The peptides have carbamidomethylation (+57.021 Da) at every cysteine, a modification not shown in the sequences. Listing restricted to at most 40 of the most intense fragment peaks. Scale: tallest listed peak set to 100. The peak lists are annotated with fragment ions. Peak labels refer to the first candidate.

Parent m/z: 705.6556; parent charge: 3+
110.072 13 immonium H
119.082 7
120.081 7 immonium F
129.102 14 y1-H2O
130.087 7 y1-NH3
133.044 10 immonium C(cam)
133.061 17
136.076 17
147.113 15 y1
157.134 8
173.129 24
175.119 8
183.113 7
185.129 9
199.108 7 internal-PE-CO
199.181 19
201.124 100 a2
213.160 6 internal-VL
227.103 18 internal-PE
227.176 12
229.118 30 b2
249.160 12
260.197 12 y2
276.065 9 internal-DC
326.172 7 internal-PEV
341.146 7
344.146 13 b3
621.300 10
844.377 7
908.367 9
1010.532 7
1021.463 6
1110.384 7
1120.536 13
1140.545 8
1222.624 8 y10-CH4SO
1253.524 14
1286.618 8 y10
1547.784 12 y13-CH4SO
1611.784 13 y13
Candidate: DLDCPEVTM[Oxidation]EHFEHVLK
Reliability: probable
Next best: none close
Error: +0.0 ppm
Share of listed intensity explained: 58%
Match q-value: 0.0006
Residues the ladder does not order: D1-L2, P5-V7, T8-V15

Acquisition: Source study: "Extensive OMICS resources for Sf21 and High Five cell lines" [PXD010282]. The study's record names Spodoptera frugiperda and Trichoplusia ni. The sample: strain: Sf21; material: cells; extract: tryptic peptides, high pH reversed-phase prefractionated; method: MaxQuant Andromeda peak list, HCD FTMS. Digestion enzyme: trypsin. Charge deconvolution was applied to those fragments whose charge was readable.